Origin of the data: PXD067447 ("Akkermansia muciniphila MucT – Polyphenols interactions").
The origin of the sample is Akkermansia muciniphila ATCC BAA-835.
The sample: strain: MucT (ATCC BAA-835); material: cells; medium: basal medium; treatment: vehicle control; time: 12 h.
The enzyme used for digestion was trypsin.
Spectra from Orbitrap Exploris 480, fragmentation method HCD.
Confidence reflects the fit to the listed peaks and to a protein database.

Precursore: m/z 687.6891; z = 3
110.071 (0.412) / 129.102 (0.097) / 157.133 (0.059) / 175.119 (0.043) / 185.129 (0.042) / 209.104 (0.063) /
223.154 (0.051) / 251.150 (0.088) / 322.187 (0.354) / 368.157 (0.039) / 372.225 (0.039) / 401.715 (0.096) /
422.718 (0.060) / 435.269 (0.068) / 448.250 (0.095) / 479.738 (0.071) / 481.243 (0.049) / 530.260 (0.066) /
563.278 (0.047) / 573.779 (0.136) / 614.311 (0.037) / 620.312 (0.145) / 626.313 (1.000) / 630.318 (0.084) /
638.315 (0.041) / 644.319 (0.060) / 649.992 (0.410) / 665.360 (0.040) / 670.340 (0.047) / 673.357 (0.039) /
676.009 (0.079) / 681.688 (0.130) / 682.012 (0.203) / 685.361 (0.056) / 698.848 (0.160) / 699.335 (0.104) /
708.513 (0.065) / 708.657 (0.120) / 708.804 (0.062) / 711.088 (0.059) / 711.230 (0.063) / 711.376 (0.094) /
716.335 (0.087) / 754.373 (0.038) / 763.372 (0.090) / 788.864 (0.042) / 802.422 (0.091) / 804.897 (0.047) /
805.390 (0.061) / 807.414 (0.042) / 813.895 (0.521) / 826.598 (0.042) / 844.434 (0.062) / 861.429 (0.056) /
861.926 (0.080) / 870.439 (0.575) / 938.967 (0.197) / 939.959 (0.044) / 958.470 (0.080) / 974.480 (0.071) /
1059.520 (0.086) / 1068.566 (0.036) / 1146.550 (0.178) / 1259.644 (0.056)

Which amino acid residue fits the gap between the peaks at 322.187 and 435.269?
Delta = 113.082; match: leucine or isoleucine (L/I) (residue mass 113.084).

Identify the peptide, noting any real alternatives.
IAHLTEHLSTNKH(ox)DVSSR [90%]

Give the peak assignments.
110.071  imm(H)
157.133  a2
175.119  y1
185.129  b2
209.104  internal AH
223.154  internal HL-CO
251.150  internal HL
322.187  b3
368.157  internal TEH
401.715  b7++
422.718  y7++
435.269  b4
448.250  y4
479.738  y8++
481.243  internal HLTE
530.260  y9++
563.278  y5
573.779  y10++
626.313  y16+++
630.318  y11++
649.992  y17+++
665.360  b6
673.357  b12++
681.688  prec-H2O+++
682.012  prec-NH3+++
698.848  y12++
716.335  y6
754.373  y13-H2O++
763.372  y13++
802.422  b7
804.897  y14-H2O++
805.390  y14-NH3++
807.414  b14++
813.895  y14++
844.434  y7
861.429  y15-H2O++
861.926  y15-NH3++
870.439  y15++
938.967  y16++
958.470  y8
974.480  y17++
1059.520  y9
1146.550  y10
1259.644  y11